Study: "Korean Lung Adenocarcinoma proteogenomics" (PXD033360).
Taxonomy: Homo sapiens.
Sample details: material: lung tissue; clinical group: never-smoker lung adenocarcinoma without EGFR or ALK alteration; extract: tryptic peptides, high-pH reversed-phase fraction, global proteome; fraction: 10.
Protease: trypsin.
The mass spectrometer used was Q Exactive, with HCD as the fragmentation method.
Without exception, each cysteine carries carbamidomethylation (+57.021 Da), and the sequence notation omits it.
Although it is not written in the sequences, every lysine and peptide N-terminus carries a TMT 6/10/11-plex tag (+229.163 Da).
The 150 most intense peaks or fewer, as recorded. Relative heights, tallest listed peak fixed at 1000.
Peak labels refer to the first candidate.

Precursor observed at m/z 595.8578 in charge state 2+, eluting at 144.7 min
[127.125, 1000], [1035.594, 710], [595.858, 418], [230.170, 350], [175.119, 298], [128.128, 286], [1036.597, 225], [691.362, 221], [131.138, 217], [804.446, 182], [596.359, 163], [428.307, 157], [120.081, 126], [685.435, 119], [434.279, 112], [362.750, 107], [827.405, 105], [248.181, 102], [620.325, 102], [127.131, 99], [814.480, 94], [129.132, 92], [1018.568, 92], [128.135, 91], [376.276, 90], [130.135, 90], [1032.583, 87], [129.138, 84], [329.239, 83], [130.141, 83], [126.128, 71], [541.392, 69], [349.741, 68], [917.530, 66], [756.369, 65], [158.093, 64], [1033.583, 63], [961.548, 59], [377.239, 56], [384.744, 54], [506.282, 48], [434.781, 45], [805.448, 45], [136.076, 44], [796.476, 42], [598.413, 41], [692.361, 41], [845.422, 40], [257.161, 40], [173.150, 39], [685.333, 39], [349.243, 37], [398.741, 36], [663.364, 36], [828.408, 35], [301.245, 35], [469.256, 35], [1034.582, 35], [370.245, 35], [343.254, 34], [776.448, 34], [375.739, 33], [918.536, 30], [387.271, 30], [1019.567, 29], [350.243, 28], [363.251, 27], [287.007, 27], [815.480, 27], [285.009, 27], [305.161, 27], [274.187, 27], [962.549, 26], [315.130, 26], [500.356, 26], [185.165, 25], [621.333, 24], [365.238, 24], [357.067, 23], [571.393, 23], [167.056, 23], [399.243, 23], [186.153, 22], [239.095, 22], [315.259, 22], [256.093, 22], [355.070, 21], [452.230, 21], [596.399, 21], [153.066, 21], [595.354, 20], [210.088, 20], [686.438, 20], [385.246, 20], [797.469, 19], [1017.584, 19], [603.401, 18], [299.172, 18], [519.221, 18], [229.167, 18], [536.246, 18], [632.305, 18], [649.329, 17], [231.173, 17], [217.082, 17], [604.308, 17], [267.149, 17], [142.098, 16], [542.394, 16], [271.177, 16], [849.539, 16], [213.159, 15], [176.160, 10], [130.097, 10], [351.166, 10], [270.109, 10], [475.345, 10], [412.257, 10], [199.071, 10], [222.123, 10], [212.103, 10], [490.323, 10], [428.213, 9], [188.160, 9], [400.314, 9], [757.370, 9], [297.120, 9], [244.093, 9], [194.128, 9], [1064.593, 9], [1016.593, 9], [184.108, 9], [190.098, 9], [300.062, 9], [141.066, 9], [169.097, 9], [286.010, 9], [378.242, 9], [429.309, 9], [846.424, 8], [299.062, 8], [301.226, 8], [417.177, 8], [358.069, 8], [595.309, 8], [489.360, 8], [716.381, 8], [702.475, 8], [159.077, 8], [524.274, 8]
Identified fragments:
m/z 175.119: y1 +R
m/z 274.187: y2 +V
m/z 387.271: y3 +L
m/z 500.356: y4 +L
m/z 571.393: y5 +A
m/z 685.435: y6 +N
m/z 814.480: y7 +Q(+0.98)
m/z 377.239: b1 +F
m/z 506.282: b2 +Q(+0.98)
m/z 620.325: b3 +N
m/z 691.362: b4 +A
m/z 804.446: b5 +L
m/z 917.530: b6 +L
m/z 1016.593: b7 +V
m/z 158.093: y1-NH3
m/z 257.161: y2-NH3
m/z 370.245: y3-NH3
m/z 349.243: a1
m/z 663.364: a4
m/z 776.448: a5
m/z 595.858: p(2+)
m/z 299.172: int(NAL)
m/z 315.130: int(Q(+0.98)NA)
m/z 412.257: int(NALL)
m/z 428.213: int(Q(+0.98)NAL)
m/z 120.081: immonium F
m/z 230.170: cleaved tag
m/z 126.128: reporter ion
m/z 127.125: reporter ion
m/z 127.131: reporter ion
m/z 128.128: reporter ion
m/z 128.135: reporter ion
m/z 129.132: reporter ion
m/z 129.138: reporter ion
m/z 130.135: reporter ion
m/z 130.141: reporter ion
m/z 131.138: reporter ion
m/z 231.173: cleaved tag iso1
m/z 378.242: b1 iso1
m/z 596.359: p(2+) iso1
m/z 621.333: b3 iso1
m/z 686.438: y6 iso1
m/z 692.361: b4 iso1
m/z 805.448: b5 iso1
m/z 815.480: y7 iso1
m/z 918.536: b6 iso1
Ranked matches: {"FQ(+0.98)NALLVR": 0.50, "FQ(+0.98)NALIVR": 0.50}
Leucine and isoleucine cannot be told apart here.